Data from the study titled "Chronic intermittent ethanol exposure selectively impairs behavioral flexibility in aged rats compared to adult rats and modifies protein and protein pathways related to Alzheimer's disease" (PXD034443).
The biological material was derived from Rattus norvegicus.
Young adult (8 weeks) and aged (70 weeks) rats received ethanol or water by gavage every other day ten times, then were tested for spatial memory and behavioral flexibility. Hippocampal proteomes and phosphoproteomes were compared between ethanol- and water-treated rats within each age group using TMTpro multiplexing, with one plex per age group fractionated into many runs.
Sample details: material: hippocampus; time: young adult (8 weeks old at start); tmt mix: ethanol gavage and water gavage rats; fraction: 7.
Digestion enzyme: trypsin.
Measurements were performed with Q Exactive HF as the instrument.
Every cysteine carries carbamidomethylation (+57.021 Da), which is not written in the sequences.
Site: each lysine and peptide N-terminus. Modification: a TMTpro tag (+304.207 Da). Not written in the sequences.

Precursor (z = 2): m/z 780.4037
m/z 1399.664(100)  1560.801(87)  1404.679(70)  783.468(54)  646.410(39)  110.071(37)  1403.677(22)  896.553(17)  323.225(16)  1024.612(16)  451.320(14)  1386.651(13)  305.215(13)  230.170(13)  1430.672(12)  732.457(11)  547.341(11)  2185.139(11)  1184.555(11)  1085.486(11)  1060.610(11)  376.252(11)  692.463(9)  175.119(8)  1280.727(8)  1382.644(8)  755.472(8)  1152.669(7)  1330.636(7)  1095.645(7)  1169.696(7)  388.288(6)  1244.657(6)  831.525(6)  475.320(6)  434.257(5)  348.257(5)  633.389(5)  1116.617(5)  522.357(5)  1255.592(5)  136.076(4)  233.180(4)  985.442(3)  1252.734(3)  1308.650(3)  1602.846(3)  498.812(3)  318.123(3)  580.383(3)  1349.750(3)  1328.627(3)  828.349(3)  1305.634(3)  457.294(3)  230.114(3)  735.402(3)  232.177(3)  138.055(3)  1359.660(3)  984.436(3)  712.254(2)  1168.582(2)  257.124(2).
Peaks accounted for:
cleaved tag: 305.215
b5: 732.457
y10: 1184.555
y9: 1085.486
b1: 376.252
y1: 175.119
b6: 831.525
b2: 475.320
a1: 348.257
b4: 633.389
imm(Y): 136.076
y2-NH3: 318.123
y6: 828.349
y8: 984.436
y5-NH3: 712.254
Assignment: AVTGVVCYACR (confidence 0.90)
Precursor error: +0.5 ppm | Explained intensity: 13% | Cleavages seen: 7 of 10 | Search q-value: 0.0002 | Protein's organism: Rattus norvegicus | Precursor neutral mass: 1558.793 Da